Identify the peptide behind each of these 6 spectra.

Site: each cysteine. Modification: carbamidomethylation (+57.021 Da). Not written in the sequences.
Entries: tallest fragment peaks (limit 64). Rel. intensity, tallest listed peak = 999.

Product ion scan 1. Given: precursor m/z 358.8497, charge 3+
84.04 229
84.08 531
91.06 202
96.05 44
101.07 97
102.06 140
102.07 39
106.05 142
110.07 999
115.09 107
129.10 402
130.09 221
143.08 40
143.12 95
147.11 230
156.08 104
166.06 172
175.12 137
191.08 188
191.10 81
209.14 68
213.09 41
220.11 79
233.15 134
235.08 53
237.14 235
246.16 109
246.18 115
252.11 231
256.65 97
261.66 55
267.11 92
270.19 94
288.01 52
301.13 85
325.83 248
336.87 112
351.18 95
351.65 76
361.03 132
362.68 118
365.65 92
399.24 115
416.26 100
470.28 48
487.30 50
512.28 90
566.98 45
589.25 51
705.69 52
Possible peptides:
1. VHNPDHEVK (very strong, 99%)
Identified fragments: {"84.04": "immonium E-H2O", "84.08": "immonium K-NH3", "102.06": "immonium E", "110.07": "immonium H", "129.10": "y1-H2O+", "130.09": "y1-NH3+", "147.11": "y1+", "209.14": "a2+", "237.14": "b2+", "246.18": "y2+", "256.65": "y4++", "325.83": "y8+++", "351.18": "b3+", "362.68": "y6++", "512.28": "y4+"}

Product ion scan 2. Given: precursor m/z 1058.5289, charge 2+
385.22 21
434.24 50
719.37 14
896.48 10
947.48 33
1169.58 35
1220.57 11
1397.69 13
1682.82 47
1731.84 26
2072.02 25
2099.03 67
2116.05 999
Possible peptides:
1. RVEPALTEGTDVEGLDASTR (strong, 90%)
Identified fragments: {"385.22": "b3+", "434.24": "y4+", "719.37": "y7+", "896.48": "b8+", "947.48": "y9+", "1169.58": "b11+", "1220.57": "y12+", "1397.69": "b13+", "1682.82": "b16+", "1731.84": "y17+", "2116.05": "precursor+"}

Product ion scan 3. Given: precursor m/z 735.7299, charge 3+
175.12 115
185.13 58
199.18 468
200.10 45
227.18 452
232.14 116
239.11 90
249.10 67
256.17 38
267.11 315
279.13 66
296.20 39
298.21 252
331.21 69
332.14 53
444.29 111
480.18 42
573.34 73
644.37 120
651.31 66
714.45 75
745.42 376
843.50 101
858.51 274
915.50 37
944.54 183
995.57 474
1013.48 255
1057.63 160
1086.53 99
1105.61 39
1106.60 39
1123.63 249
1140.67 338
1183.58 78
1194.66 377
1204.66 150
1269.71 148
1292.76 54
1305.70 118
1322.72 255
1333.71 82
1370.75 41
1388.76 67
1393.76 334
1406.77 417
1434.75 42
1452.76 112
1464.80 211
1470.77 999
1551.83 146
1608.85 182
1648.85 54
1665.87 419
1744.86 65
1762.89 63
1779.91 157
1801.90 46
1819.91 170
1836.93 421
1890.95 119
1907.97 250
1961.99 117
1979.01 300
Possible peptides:
1. LLAAGNGGSAAQAQHLTAELVGR (very strong, 99%)
Identified fragments: {"175.12": "y1+", "185.13": "LA internal", "199.18": "a2+", "200.10": "AQ internal", "227.18": "b2+", "232.14": "y2+", "256.17": "LAA internal", "298.21": "b3+", "331.21": "y3+", "444.29": "y4+", "573.34": "y5+", "644.37": "y6+", "745.42": "y7+", "858.51": "y8+", "995.57": "y9+", "1105.61": "y10-H2O+", "1106.60": "y10-NH3+", "1123.63": "y10+", "1194.66": "y11+", "1305.70": "y12-NH3+", "1322.72": "y12+", "1393.76": "y13+", "1464.80": "y14+", "1551.83": "y15+", "1608.85": "y16+", "1648.85": "y17-NH3+", "1665.87": "y17+", "1744.86": "b19-NH3+", "1762.89": "y18-NH3+", "1779.91": "y18+", "1819.91": "y19-NH3+", "1836.93": "y19+", "1890.95": "y20-NH3+", "1907.97": "y20+", "1961.99": "y21-NH3+", "1979.01": "y21+"}

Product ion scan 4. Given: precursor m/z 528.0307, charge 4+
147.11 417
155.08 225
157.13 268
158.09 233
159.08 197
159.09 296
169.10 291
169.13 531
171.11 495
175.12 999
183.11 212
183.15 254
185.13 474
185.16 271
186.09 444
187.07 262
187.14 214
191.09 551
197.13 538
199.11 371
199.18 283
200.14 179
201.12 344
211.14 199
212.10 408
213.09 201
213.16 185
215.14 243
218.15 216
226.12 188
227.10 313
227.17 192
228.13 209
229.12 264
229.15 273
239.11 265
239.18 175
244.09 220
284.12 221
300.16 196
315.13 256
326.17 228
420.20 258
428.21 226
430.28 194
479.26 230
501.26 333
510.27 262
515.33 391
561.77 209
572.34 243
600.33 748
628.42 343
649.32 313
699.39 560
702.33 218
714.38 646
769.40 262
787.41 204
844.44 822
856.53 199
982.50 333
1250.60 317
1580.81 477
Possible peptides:
1. RGWTVVLASSAHGPELAAMR (strong, 90%)
Identified fragments: {"158.09": "y1-NH3+", "159.09": "immonium W", "175.12": "y1+", "284.12": "GPE internal", "501.26": "b4+", "561.77": "y11-NH3++", "600.33": "b5+", "649.32": "y13++", "769.40": "y7-H2O+", "787.41": "y7+", "844.44": "y8+"}

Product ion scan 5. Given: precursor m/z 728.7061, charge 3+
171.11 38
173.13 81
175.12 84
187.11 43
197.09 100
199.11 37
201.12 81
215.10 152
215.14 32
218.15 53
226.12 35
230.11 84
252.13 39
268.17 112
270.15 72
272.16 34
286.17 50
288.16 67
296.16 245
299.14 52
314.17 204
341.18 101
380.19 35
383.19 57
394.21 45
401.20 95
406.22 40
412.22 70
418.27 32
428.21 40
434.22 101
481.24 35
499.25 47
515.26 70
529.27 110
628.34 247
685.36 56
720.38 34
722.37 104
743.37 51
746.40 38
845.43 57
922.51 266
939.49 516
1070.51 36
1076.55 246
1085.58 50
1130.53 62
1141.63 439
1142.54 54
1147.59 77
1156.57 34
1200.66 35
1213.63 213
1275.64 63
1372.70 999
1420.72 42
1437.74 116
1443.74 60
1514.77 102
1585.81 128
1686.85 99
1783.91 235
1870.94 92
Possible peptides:
1. [Acetyl]-ATVSPTAAAPGAAHPVDVPAGER (very strong, 99%)
Identified fragments: {"171.11": "PT-CO internal", "173.13": "TV-CO internal", "175.12": "y1+", "187.11": "a2+", "197.09": "b2-H2O+", "199.11": "PT internal", "201.12": "TV internal", "215.10": "b2+", "226.12": "APG internal", "252.13": "PTA-H2O internal", "268.17": "VPA internal", "270.15": "PTA internal", "286.17": "a3+", "288.16": "TVS internal", "296.16": "b3-H2O+", "314.17": "b3+", "341.18": "PTAA internal", "383.19": "b4-H2O+", "401.20": "b4+", "412.22": "PTAAA internal", "434.22": "PGAAH internal", "529.27": "y5+", "628.34": "y6+", "722.37": "y15++", "743.37": "y7+", "939.49": "y9+", "1076.55": "y10+", "1147.59": "y11+", "1275.64": "y13+", "1372.70": "y14+", "1443.74": "y15+", "1514.77": "y16+", "1585.81": "y17+", "1686.85": "y18+", "1783.91": "y19+", "1870.94": "y20+"}

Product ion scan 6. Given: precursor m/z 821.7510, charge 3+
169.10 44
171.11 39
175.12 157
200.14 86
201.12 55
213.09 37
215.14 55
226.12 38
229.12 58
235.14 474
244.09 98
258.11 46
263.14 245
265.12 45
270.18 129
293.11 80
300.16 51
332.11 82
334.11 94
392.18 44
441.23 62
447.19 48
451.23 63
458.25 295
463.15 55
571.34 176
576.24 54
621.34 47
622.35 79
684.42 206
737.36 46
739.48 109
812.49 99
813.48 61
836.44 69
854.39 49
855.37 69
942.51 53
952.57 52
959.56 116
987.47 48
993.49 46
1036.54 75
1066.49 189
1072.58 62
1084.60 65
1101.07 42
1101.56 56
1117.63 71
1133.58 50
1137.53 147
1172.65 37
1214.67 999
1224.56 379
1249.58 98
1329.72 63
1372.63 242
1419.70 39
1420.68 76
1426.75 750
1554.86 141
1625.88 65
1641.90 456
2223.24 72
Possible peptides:
1. VYESDMIAKPDPGTFQILPWR (very strong, 99%)
Identified fragments: {"175.12": "y1+", "200.14": "AK internal", "213.09": "PD internal", "235.14": "a2+", "263.14": "b2+", "265.12": "YE-CO internal", "293.11": "YE internal", "332.11": "ESD internal", "334.11": "SDM internal", "392.18": "b3+", "441.23": "y3-NH3+", "447.19": "SDMI internal", "458.25": "y3+", "463.15": "ESDM internal", "571.34": "y4+", "576.24": "b5-H2O+", "684.42": "y5+", "812.49": "y6+", "942.51": "y7-NH3+", "959.56": "y7+", "1036.54": "y18++", "1101.07": "y19++", "1117.63": "y9+", "1214.67": "y10+", "1249.58": "b11+", "1329.72": "y11+", "1426.75": "y12+", "1554.86": "y13+", "1625.88": "y14+"}

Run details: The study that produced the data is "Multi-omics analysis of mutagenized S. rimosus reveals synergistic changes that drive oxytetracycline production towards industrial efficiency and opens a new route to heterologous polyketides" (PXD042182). Organism: Streptomyces rimosus subsp. rimosus. Multi-omics comparison of wild-type Streptomyces rimosus with a classical-mutagenesis oxytetracycline hyperproducer, and a derivative in which the oxytetracycline cluster was deleted, grown in mannitol minimal medium. Label-free proteomes were taken during the oxytetracycline production phase (24 h) in biological triplicates. The runs here are MaxQuant peak-list partitions that each contain spectra from all samples. Protease for the digest: trypsin. Recorded on Q Exactive HF. Fragments with a clear isotope pattern were recalculated as singly charged ions.